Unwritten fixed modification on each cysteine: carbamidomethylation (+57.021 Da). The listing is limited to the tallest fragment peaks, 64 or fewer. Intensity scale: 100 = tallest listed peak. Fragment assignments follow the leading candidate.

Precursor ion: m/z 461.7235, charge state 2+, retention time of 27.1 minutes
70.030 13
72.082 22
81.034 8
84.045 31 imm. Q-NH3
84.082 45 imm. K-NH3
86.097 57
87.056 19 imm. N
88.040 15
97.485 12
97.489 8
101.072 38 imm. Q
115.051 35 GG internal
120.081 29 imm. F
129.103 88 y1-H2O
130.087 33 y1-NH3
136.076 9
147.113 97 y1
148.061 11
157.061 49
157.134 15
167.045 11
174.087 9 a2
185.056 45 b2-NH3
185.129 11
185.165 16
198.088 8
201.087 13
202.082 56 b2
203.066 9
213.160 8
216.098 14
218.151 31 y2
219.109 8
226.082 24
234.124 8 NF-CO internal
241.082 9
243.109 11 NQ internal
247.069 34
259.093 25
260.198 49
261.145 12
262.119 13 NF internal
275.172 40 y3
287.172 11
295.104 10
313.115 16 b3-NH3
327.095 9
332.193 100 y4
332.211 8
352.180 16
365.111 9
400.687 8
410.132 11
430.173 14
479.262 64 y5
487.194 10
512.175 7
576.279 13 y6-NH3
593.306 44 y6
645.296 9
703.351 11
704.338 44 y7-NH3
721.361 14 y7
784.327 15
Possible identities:
1. SNQNFGGAK - 0.99
Mods: none
Molecular formula: C38H59N13O14
Share of listed intensity explained: 60%
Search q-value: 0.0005

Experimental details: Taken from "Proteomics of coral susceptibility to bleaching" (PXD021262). Sample conditions: organism: Montipora capitata; material: coral tissue and skeletal matrix. The proteins had been digested by trypsin. Which instrument and fragmentation? Q Exactive and HCD.